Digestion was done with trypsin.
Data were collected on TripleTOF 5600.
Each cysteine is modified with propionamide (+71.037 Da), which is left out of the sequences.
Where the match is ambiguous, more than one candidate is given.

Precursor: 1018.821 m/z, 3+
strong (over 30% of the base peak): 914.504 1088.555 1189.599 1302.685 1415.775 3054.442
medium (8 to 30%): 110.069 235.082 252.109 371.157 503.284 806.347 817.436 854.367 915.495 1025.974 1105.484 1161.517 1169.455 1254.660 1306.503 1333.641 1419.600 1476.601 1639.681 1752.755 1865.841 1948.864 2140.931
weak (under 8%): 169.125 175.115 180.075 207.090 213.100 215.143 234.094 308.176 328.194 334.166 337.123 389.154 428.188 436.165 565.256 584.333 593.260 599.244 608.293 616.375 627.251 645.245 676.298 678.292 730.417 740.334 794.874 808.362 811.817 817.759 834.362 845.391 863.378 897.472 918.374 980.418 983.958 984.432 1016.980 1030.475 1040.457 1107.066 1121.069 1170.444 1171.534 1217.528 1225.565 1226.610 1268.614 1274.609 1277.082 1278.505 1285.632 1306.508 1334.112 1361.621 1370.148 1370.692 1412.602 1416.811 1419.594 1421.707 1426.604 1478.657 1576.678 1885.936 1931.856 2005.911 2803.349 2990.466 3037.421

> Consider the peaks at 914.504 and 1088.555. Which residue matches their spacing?
A gap of 174.051 fits cysteine (C) with propionamide, residue mass 174.046.

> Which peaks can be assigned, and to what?
110.069 = H immonium; 234.094 = b2-H2O+; 235.082 = b2-NH3+; 252.109 = b2+; 328.194 = y3-NH3+; 371.157 = b3-H2O+; 503.284 = y5+; 593.260 = b5+; 616.375 = y6+; 645.245 = b10-NH3++; 730.417 = y7+; 897.472 = y9-NH3+; 914.504 = y9+; 983.958 = b16++; 1088.555 = y10+; 1169.455 = b9+; 1189.599 = y11+; 1285.632 = y12-NH3+; 1302.685 = y12+; 1306.508 = b10+; 1333.641 = y23++; 1415.775 = y13+; 1419.600 = b11+; 1476.601 = b12+; 1639.681 = b13+; 1752.755 = b14+; 1865.841 = b15+; 1948.864 = b16-H2O+; 2140.931 = b17+; 2803.349 = y24+; 3054.442 = p+

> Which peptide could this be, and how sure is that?
HNHGFM[+15.9949]WNEHLGYILTCPSNLGTGLR (confidence 99%)